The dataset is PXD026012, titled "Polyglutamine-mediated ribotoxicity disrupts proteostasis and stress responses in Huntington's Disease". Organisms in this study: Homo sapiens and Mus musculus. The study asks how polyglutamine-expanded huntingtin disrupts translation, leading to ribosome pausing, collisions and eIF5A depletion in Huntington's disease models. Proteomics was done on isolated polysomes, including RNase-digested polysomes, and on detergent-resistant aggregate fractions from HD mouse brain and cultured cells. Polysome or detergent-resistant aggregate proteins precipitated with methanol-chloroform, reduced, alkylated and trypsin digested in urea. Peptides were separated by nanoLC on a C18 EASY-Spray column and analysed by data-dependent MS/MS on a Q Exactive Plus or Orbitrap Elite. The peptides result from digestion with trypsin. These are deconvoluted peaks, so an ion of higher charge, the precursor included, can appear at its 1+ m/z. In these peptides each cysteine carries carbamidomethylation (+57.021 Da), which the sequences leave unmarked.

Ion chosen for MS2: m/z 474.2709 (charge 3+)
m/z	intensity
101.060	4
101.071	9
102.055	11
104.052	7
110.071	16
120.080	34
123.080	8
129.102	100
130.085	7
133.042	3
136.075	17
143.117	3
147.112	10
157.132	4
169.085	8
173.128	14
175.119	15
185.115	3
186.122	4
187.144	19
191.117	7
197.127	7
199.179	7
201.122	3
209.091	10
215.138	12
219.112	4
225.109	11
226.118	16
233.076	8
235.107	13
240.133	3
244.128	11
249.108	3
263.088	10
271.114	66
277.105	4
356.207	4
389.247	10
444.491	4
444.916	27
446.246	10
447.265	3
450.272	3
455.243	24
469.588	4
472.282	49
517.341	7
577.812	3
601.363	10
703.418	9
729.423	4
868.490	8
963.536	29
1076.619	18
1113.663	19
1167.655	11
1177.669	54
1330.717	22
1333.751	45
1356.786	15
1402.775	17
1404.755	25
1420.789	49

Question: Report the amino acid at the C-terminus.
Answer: It is arginine (R).

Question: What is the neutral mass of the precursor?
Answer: It comes to 1419.791 Da, via (m/z − 1.00728) × 3.

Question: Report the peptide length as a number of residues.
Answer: 11 amino acid residues.

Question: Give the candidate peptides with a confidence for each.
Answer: {"DKTIIM(ox)WKLTR": "almost certain, 99%"}

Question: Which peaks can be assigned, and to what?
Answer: 104.05 -> M immonium; 175.12 -> y1; 186.12 -> y3-H2O++; 226.12 -> b2-H2O; 244.13 -> b2; 389.25 -> y3; 517.34 -> y4; 703.42 -> y5; 963.54 -> y7; 1076.62 -> y8; 1113.66 -> y9-CH4SO; 1177.67 -> y9; 1420.79 -> precursor

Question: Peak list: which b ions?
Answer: b2.

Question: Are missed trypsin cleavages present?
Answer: 2: after K2 and K8.

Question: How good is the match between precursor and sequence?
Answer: The deviation from the calculated m/z of 474.2709 is 0.0 ppm.

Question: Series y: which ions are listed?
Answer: y1, y3, y4, y5, y7, y8 and y9.